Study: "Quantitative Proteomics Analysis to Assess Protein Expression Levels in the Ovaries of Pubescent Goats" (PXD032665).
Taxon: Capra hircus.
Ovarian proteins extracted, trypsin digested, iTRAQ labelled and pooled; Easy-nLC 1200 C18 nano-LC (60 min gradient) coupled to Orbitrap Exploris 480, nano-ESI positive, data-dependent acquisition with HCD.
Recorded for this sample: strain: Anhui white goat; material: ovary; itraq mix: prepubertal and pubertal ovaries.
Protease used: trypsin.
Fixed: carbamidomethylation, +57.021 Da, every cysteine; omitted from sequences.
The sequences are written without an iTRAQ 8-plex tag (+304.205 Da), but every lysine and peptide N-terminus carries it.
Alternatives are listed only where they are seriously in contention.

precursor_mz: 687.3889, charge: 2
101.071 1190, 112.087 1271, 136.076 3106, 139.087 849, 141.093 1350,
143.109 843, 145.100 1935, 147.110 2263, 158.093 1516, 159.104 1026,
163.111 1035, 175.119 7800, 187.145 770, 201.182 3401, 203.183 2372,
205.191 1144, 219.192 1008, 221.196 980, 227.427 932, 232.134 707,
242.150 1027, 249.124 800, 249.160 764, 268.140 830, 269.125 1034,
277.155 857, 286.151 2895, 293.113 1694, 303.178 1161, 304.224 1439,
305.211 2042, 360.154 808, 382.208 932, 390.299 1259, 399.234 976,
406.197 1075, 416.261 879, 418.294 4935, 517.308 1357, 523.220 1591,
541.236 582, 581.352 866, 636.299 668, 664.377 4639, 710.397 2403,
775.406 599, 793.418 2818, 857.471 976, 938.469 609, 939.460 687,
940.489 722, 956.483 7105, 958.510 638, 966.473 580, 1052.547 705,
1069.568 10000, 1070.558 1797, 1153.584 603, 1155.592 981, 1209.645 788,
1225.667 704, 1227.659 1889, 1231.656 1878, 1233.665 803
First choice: IYEFTLQR
Confidence: 99%
Competing matches: none
Elemental formula: C57[13C]7H100N15[15N]O17; Theoretical neutral mass: 1372.7658 Da; Error: -1.8 ppm; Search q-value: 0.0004
Interpreted peaks:
  175.119 y1
  956.483 y7
  418.294 b1
  664.377 y5
  136.076 imm(Y)
  286.151 y2-17
  793.418 y6
  710.397 b3
  305.211 tag ion
  293.113 internal YE
  158.093 y1-17
  517.308 y4
  112.087 imm(R-17)
  390.299 a1
  101.071 imm(Q)
  303.178 y2
  242.150 internal LQ
  399.234 y3-17
  857.471 b4
  416.261 y3
  581.352 b2
  249.124 internal FT
  939.460 y7-17
  958.510 b5
  938.469 y7-18
  775.406 y6-18